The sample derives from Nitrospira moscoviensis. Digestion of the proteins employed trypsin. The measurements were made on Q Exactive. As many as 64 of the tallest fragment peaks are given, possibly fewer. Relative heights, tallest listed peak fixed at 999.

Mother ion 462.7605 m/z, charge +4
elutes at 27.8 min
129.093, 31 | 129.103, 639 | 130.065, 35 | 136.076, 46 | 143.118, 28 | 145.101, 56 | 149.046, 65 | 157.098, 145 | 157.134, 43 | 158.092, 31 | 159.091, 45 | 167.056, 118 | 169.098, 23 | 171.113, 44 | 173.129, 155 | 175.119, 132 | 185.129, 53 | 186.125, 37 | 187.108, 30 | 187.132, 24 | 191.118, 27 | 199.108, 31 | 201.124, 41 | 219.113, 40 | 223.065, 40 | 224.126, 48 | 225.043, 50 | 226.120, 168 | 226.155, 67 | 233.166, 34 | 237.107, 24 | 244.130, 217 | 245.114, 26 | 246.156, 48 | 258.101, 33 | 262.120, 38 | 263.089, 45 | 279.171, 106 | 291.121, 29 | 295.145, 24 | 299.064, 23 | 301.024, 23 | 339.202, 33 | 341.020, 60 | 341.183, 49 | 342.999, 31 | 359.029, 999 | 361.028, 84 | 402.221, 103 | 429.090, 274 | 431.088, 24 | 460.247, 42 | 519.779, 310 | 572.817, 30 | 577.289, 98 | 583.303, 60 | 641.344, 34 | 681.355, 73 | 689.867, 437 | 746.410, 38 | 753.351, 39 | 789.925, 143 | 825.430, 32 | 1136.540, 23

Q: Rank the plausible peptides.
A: LGVSLPKDGRLEFNFR 99%

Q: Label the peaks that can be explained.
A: a2 (143.118), y1-NH3 (158.092), b2 (171.113), y1 (175.119), int GVS-H2O (226.120), int GVS (244.130), b4-H2O (339.202), int PKD (341.183), y11+++ (460.247), y8++ (519.779), y9++ (577.289), y4 (583.303), y10++ (641.344), y11-NH3++ (681.355), y11++ (689.867), y12++ (746.410), y13++ (789.925), y6 (825.430)

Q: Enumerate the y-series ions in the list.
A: y1, y4, y6, y8, y9, y10, y11, y12 and y13.

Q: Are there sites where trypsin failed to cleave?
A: Yes; the enzyme missed 2, after K7 and R10.